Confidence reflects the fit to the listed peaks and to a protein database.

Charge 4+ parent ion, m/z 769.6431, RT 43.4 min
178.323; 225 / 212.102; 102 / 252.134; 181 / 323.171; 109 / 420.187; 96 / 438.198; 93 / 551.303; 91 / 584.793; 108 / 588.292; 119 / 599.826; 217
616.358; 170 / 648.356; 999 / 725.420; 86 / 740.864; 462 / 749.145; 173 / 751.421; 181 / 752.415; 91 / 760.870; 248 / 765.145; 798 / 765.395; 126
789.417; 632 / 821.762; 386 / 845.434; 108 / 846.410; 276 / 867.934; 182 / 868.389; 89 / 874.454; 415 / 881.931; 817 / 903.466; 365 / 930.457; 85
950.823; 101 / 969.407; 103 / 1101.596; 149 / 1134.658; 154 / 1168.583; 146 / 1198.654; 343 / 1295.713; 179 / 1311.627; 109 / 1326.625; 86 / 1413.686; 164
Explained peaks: 212.10 is int. PN; 438.20 is b5-17; 551.30 is y10(2+); 599.83 is y11(2+); 616.36 is y12-64(2+); 648.36 is y12(2+); 725.42 is y7-64; 740.86 is b15-18(2+); 765.15 is p-18(4+); 765.40 is p-17(4+); 789.42 is y7; 821.76 is y23(3+); 845.43 is y24(3+); 846.41 is b17-18(2+); 874.45 is y25(3+); 881.93 is b18-18(2+); 903.47 is y26(3+); 930.46 is b19-18(2+); 950.82 is y28(3+); 1101.60 is y10; 1134.66 is y11-64; 1198.65 is y11; 1295.71 is y12
Best candidate: QPAASSAPFVRPSSDPNAPPPSKPPTM(+15.99)SLK (high, 90%)
Modified residues: oxidation on M27
Chemical formula: C135H215N37O43S
Mass error: -2.0 ppm
Neutral mass: 3074.543 Da

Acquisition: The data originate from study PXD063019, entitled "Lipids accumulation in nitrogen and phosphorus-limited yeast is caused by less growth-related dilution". The study's record names Yarrowia lipolytica and Rhodotorula toruloides. Conditions of this sample: strain: IFO0880; material: cells; method: label-free data-dependent acquisition, Orbitrap Fusion Lumos. Digest: trypsin. For these spectra the fragmentation method was HCD.